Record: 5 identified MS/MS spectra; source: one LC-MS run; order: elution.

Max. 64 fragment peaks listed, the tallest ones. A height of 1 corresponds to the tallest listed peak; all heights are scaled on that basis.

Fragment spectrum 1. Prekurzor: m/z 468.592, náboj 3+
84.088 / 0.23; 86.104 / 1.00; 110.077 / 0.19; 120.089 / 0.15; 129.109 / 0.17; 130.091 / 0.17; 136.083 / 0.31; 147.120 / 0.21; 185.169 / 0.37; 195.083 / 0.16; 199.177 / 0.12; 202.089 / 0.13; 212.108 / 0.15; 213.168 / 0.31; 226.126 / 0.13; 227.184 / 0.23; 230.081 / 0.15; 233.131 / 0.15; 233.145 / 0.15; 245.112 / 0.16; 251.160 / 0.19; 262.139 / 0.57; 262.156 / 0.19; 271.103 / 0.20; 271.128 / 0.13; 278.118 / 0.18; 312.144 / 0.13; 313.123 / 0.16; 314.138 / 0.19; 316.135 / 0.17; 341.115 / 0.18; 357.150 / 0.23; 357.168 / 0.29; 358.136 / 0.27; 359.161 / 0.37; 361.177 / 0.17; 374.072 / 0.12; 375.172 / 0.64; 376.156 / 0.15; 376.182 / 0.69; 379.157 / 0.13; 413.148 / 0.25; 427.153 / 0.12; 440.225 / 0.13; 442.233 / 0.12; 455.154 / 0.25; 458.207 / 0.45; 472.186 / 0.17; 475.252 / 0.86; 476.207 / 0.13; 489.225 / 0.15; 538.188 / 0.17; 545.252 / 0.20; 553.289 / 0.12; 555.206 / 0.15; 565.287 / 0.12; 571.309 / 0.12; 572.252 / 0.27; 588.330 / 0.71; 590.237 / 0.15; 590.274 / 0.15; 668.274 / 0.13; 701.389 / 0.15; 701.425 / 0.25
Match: NPYNTLILVNDK
Confidence: 99%
Calculated mass: 1402.7456 Da
Organism: Helicobacter pylori
Fragment ions:
84.088 / 0.23 (unassigned); 86.104 / 1.00 (unassigned); 110.077 / 0.19 (unassigned); 120.089 / 0.15 (unassigned); 129.109 / 0.17 (unassigned); 130.091 / 0.17 (y_1-NH3); 136.083 / 0.31 (unassigned); 147.120 / 0.21 (unassigned); 185.169 / 0.37 (unassigned); 195.083 / 0.16 (b_2-NH3); 199.177 / 0.12 (unassigned); 202.089 / 0.13 (unassigned); 212.108 / 0.15 (b_2); 213.168 / 0.31 (unassigned); 226.126 / 0.13 (unassigned); 227.184 / 0.23 (unassigned); 230.081 / 0.15 (internal ND); 233.131 / 0.15 (unassigned); 233.145 / 0.15 (unassigned); 245.112 / 0.16 (y_2-NH3); 251.160 / 0.19 (unassigned); 262.139 / 0.57 (y_2); 262.156 / 0.19 (unassigned); 271.103 / 0.20 (unassigned); 271.128 / 0.13 (unassigned); 278.118 / 0.18 (internal YN); 312.144 / 0.13 (unassigned); 313.123 / 0.16 (unassigned); 314.138 / 0.19 (unassigned); 316.135 / 0.17 (unassigned); 341.115 / 0.18 (unassigned); 357.150 / 0.23 (b_3-H2O); 357.168 / 0.29 (unassigned); 358.136 / 0.27 (b_3-NH3); 359.161 / 0.37 (y_3-NH3); 361.177 / 0.17 (unassigned); 374.072 / 0.12 (unassigned); 375.172 / 0.64 (b_3); 376.156 / 0.15 (unassigned); 376.182 / 0.69 (y_3); 379.157 / 0.13 (unassigned); 413.148 / 0.25 (unassigned); 427.153 / 0.12 (unassigned); 440.225 / 0.13 (unassigned); 442.233 / 0.12 (internal LVND); 455.154 / 0.25 (unassigned); 458.207 / 0.45 (y_4-NH3); 472.186 / 0.17 (b_4-NH3); 475.252 / 0.86 (y_4); 476.207 / 0.13 (unassigned); 489.225 / 0.15 (b_4); 538.188 / 0.17 (unassigned); 545.252 / 0.20 (unassigned); 553.289 / 0.12 (unassigned); 555.206 / 0.15 (unassigned); 565.287 / 0.12 (unassigned); 571.309 / 0.12 (y_5-NH3); 572.252 / 0.27 (b_5-H2O); 588.330 / 0.71 (y_5); 590.237 / 0.15 (unassigned); 590.274 / 0.15 (b_5); 668.274 / 0.13 (unassigned); 701.389 / 0.15 (unassigned); 701.425 / 0.25 (y_6)

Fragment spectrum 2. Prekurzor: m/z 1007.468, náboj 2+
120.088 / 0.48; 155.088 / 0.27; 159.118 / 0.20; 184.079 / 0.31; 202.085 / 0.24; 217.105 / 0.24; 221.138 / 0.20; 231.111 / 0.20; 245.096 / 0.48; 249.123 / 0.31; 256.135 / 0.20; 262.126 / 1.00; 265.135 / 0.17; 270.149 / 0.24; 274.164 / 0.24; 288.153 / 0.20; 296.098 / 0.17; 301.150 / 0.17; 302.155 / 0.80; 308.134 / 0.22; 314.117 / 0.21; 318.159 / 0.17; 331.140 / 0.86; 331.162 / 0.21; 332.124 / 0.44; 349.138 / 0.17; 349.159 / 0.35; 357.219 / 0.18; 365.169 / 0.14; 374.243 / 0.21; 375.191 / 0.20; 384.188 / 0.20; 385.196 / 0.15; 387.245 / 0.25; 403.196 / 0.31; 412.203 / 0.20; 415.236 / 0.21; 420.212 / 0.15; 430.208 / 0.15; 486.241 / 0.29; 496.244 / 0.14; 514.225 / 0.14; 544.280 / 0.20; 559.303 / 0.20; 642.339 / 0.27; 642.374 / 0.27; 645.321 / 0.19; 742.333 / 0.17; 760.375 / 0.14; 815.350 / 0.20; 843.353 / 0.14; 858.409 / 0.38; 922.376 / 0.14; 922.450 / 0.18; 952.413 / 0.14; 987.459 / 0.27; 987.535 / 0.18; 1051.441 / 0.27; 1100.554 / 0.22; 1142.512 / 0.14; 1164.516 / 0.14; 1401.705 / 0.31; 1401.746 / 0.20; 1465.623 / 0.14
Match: FNSVTPGFIETDM[Oxidation]NANLK
Confidence: 90%
Calculated mass: 2012.9513 Da
Fragment ions:
120.088 / 0.48 (unassigned); 155.088 / 0.27 (unassigned); 159.118 / 0.20 (unassigned); 184.079 / 0.31 (unassigned); 202.085 / 0.24 (unassigned); 217.105 / 0.24 (unassigned); 221.138 / 0.20 (unassigned); 231.111 / 0.20 (unassigned); 245.096 / 0.48 (b_2-NH3); 249.123 / 0.31 (unassigned); 256.135 / 0.20 (internal TPG); 262.126 / 1.00 (b_2); 265.135 / 0.17 (unassigned); 270.149 / 0.24 (internal SVT-H2O); 274.164 / 0.24 (unassigned); 288.153 / 0.20 (internal SVT); 296.098 / 0.17 (unassigned); 301.150 / 0.17 (internal NSV); 302.155 / 0.80 (internal PGF); 308.134 / 0.22 (unassigned); 314.117 / 0.21 (unassigned); 318.159 / 0.17 (unassigned); 331.140 / 0.86 (b_3-H2O); 331.162 / 0.21 (unassigned); 332.124 / 0.44 (b_3-NH3); 349.138 / 0.17 (unassigned); 349.159 / 0.35 (b_3); 357.219 / 0.18 (y_3-NH3); 365.169 / 0.14 (unassigned); 374.243 / 0.21 (y_3); 375.191 / 0.20 (unassigned); 384.188 / 0.20 (unassigned); 385.196 / 0.15 (unassigned); 387.245 / 0.25 (unassigned); 403.196 / 0.31 (internal TPGF); 412.203 / 0.20 (unassigned); 415.236 / 0.21 (internal PGFI); 420.212 / 0.15 (unassigned); 430.208 / 0.15 (b_4-H2O); 486.241 / 0.29 (unassigned); 496.244 / 0.14 (unassigned); 514.225 / 0.14 (unassigned); 544.280 / 0.20 (internal PGFIE); 559.303 / 0.20 (y_5); 642.339 / 0.27 (unassigned); 642.374 / 0.27 (unassigned); 645.321 / 0.19 (internal PGFIET); 742.333 / 0.17 (unassigned); 760.375 / 0.14 (unassigned); 815.350 / 0.20 (unassigned); 843.353 / 0.14 (unassigned); 858.409 / 0.38 (unassigned); 922.376 / 0.14 (unassigned); 922.450 / 0.18 (y_8); 952.413 / 0.14 (unassigned); 987.459 / 0.27 (unassigned); 987.535 / 0.18 (unassigned); 1051.441 / 0.27 (y_9); 1100.554 / 0.22 (y_10-CH4SO); 1142.512 / 0.14 (unassigned); 1164.516 / 0.14 (y_10); 1401.705 / 0.31 (y_13-CH4SO); 1401.746 / 0.20 (unassigned); 1465.623 / 0.14 (unassigned)

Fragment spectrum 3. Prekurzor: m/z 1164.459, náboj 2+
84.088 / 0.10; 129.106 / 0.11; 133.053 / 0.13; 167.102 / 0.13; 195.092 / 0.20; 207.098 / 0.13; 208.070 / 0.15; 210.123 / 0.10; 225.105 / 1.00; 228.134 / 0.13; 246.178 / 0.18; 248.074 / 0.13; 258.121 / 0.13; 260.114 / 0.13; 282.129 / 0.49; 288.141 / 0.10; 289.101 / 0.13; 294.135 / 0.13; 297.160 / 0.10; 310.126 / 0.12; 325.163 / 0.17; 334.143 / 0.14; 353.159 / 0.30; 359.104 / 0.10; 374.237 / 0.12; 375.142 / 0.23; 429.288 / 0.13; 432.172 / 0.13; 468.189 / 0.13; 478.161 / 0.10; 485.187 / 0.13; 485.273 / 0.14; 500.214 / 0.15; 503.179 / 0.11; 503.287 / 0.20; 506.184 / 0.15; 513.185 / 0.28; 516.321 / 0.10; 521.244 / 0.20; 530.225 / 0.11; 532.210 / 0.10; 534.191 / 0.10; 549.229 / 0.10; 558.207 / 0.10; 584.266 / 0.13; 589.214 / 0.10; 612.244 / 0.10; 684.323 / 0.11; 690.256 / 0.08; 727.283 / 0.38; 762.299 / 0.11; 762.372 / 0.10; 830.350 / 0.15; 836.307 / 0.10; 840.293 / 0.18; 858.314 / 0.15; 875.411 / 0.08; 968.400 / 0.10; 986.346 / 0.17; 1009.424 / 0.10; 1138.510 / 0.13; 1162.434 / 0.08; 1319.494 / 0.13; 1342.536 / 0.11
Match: SHGAC[Carbamidomethyl]VDMQGFESC[Carbamidomethyl]MQEQVK
Confidence: 99%
Calculated mass: 2326.9439 Da
Organism: Helicobacter pylori
Fragment ions:
84.088 / 0.10 (unassigned); 129.106 / 0.11 (unassigned); 133.053 / 0.13 (unassigned); 167.102 / 0.13 (unassigned); 195.092 / 0.20 (unassigned); 207.098 / 0.13 (unassigned); 208.070 / 0.15 (unassigned); 210.123 / 0.10 (unassigned); 225.105 / 1.00 (b_2); 228.134 / 0.13 (internal QV); 246.178 / 0.18 (y_2); 248.074 / 0.13 (unassigned); 258.121 / 0.13 (unassigned); 260.114 / 0.13 (unassigned); 282.129 / 0.49 (b_3); 288.141 / 0.10 (unassigned); 289.101 / 0.13 (unassigned); 294.135 / 0.13 (unassigned); 297.160 / 0.10 (unassigned); 310.126 / 0.12 (unassigned); 325.163 / 0.17 (a_4); 334.143 / 0.14 (unassigned); 353.159 / 0.30 (b_4); 359.104 / 0.10 (unassigned); 374.237 / 0.12 (y_3); 375.142 / 0.23 (unassigned); 429.288 / 0.13 (unassigned); 432.172 / 0.13 (unassigned); 468.189 / 0.13 (unassigned); 478.161 / 0.10 (unassigned); 485.187 / 0.13 (a_5); 485.273 / 0.14 (y_4-H2O); 500.214 / 0.15 (unassigned); 503.179 / 0.11 (unassigned); 503.287 / 0.20 (y_4); 506.184 / 0.15 (unassigned); 513.185 / 0.28 (b_5); 516.321 / 0.10 (unassigned); 521.244 / 0.20 (unassigned); 530.225 / 0.11 (unassigned); 532.210 / 0.10 (unassigned); 534.191 / 0.10 (unassigned); 549.229 / 0.10 (unassigned); 558.207 / 0.10 (unassigned); 584.266 / 0.13 (unassigned); 589.214 / 0.10 (unassigned); 612.244 / 0.10 (b_6); 684.323 / 0.11 (unassigned); 690.256 / 0.08 (unassigned); 727.283 / 0.38 (b_7); 762.299 / 0.11 (unassigned); 762.372 / 0.10 (y_6); 830.350 / 0.15 (unassigned); 836.307 / 0.10 (unassigned); 840.293 / 0.18 (b_8-H2O); 858.314 / 0.15 (b_8); 875.411 / 0.08 (unassigned); 968.400 / 0.10 (b_9-H2O); 986.346 / 0.17 (b_9); 1009.424 / 0.10 (y_8); 1138.510 / 0.13 (y_9); 1162.434 / 0.08 (unassigned); 1319.494 / 0.13 (b_12); 1342.536 / 0.11 (y_11)

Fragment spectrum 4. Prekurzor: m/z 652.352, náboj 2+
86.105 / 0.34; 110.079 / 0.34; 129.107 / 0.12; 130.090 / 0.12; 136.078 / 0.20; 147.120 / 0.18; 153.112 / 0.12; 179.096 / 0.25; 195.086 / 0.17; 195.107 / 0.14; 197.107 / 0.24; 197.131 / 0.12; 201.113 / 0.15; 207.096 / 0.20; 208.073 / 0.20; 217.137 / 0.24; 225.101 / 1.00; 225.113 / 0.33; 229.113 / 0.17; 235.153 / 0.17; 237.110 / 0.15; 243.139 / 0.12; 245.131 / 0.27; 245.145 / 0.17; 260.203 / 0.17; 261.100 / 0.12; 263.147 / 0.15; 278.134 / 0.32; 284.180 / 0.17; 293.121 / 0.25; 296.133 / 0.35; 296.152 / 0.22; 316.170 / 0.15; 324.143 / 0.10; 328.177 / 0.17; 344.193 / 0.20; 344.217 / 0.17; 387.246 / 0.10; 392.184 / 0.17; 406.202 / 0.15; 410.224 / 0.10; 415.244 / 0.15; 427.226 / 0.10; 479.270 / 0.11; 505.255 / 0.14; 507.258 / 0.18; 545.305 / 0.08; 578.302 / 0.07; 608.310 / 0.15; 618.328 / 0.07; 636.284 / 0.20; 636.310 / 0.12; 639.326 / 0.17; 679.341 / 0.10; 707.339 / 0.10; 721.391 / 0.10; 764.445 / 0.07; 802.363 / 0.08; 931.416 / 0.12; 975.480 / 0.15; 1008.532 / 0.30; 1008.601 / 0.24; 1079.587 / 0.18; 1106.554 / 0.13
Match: SHAPFVYEILK
Confidence: 99%
Calculated mass: 1302.6972 Da
Fragment ions:
86.105 / 0.34 (unassigned); 110.079 / 0.34 (unassigned); 129.107 / 0.12 (unassigned); 130.090 / 0.12 (y_1-NH3); 136.078 / 0.20 (Imm-Y); 147.120 / 0.18 (unassigned); 153.112 / 0.12 (unassigned); 179.096 / 0.25 (unassigned); 195.086 / 0.17 (unassigned); 195.107 / 0.14 (unassigned); 197.107 / 0.24 (a_2); 197.131 / 0.12 (unassigned); 201.113 / 0.15 (unassigned); 207.096 / 0.20 (b_2-H2O); 208.073 / 0.20 (unassigned); 217.137 / 0.24 (unassigned); 225.101 / 1.00 (b_2); 225.113 / 0.33 (unassigned); 229.113 / 0.17 (unassigned); 235.153 / 0.17 (unassigned); 237.110 / 0.15 (unassigned); 243.139 / 0.12 (unassigned); 245.131 / 0.27 (unassigned); 245.145 / 0.17 (unassigned); 260.203 / 0.17 (y_2); 261.100 / 0.12 (unassigned); 263.147 / 0.15 (unassigned); 278.134 / 0.32 (b_3-H2O); 284.180 / 0.17 (unassigned); 293.121 / 0.25 (unassigned); 296.133 / 0.35 (b_3); 296.152 / 0.22 (unassigned); 316.170 / 0.15 (unassigned); 324.143 / 0.10 (unassigned); 328.177 / 0.17 (unassigned); 344.193 / 0.20 (internal PFV); 344.217 / 0.17 (unassigned); 387.246 / 0.10 (unassigned); 392.184 / 0.17 (internal VYE); 406.202 / 0.15 (unassigned); 410.224 / 0.10 (unassigned); 415.244 / 0.15 (unassigned); 427.226 / 0.10 (unassigned); 479.270 / 0.11 (unassigned); 505.255 / 0.14 (internal VYEI); 507.258 / 0.18 (internal PFVY); 545.305 / 0.08 (unassigned); 578.302 / 0.07 (unassigned); 608.310 / 0.15 (unassigned); 618.328 / 0.07 (unassigned); 636.284 / 0.20 (unassigned); 636.310 / 0.12 (unassigned); 639.326 / 0.17 (b_6); 679.341 / 0.10 (unassigned); 707.339 / 0.10 (unassigned); 721.391 / 0.10 (unassigned); 764.445 / 0.07 (y_6); 802.363 / 0.08 (b_7); 931.416 / 0.12 (b_8); 975.480 / 0.15 (unassigned); 1008.532 / 0.30 (unassigned); 1008.601 / 0.24 (y_8); 1079.587 / 0.18 (y_9); 1106.554 / 0.13 (unassigned)

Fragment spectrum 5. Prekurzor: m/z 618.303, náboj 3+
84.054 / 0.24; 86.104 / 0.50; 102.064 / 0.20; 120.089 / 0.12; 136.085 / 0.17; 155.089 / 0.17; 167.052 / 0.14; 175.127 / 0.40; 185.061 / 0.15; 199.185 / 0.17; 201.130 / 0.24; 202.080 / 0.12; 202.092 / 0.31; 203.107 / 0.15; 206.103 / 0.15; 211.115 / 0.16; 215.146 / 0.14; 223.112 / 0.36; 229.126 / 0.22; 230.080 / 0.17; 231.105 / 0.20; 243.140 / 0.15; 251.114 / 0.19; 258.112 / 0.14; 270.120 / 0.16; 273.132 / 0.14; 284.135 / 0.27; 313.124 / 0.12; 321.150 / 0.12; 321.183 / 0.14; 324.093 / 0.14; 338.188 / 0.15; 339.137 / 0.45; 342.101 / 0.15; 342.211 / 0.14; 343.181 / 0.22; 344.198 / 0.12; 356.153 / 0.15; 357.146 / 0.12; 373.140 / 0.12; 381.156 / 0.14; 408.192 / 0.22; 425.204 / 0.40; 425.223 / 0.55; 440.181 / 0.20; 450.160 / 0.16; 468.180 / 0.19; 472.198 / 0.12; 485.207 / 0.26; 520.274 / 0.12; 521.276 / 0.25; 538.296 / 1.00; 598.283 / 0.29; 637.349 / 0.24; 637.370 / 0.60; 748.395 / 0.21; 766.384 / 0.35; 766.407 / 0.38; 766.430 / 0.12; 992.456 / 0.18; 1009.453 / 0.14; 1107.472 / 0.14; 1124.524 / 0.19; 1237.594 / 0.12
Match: SNATEILDNEEVLSYR
Confidence: 99%
Calculated mass: 1851.8850 Da
Fragment ions:
84.054 / 0.24 (unassigned); 86.104 / 0.50 (unassigned); 102.064 / 0.20 (unassigned); 120.089 / 0.12 (unassigned); 136.085 / 0.17 (unassigned); 155.089 / 0.17 (unassigned); 167.052 / 0.14 (unassigned); 175.127 / 0.40 (unassigned); 185.061 / 0.15 (b_2-NH3); 199.185 / 0.17 (unassigned); 201.130 / 0.24 (unassigned); 202.080 / 0.12 (b_2); 202.092 / 0.31 (unassigned); 203.107 / 0.15 (unassigned); 206.103 / 0.15 (unassigned); 211.115 / 0.16 (unassigned); 215.146 / 0.14 (unassigned); 223.112 / 0.36 (unassigned); 229.126 / 0.22 (unassigned); 230.080 / 0.17 (unassigned); 231.105 / 0.20 (unassigned); 243.140 / 0.15 (unassigned); 251.114 / 0.19 (unassigned); 258.112 / 0.14 (unassigned); 270.120 / 0.16 (unassigned); 273.132 / 0.14 (unassigned); 284.135 / 0.27 (unassigned); 313.124 / 0.12 (unassigned); 321.150 / 0.12 (y_2-NH3); 321.183 / 0.14 (unassigned); 324.093 / 0.14 (unassigned); 338.188 / 0.15 (y_2); 339.137 / 0.45 (unassigned); 342.101 / 0.15 (unassigned); 342.211 / 0.14 (unassigned); 343.181 / 0.22 (unassigned); 344.198 / 0.12 (unassigned); 356.153 / 0.15 (b_4-H2O); 357.146 / 0.12 (b_4-NH3); 373.140 / 0.12 (internal NEE); 381.156 / 0.14 (unassigned); 408.192 / 0.22 (y_3-NH3); 425.204 / 0.40 (unassigned); 425.223 / 0.55 (y_3); 440.181 / 0.20 (unassigned); 450.160 / 0.16 (unassigned); 468.180 / 0.19 (unassigned); 472.198 / 0.12 (internal LDNE); 485.207 / 0.26 (b_5-H2O); 520.274 / 0.12 (y_4-H2O); 521.276 / 0.25 (y_4-NH3); 538.296 / 1.00 (y_4); 598.283 / 0.29 (b_6-H2O); 637.349 / 0.24 (unassigned); 637.370 / 0.60 (y_5); 748.395 / 0.21 (y_6-H2O); 766.384 / 0.35 (unassigned); 766.407 / 0.38 (y_6); 766.430 / 0.12 (unassigned); 992.456 / 0.18 (y_8-NH3); 1009.453 / 0.14 (unassigned); 1107.472 / 0.14 (y_9-NH3); 1124.524 / 0.19 (y_9); 1237.594 / 0.12 (y_10)

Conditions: Recorded for this sample: organism: Helicobacter pylori. Digestion: trypsin.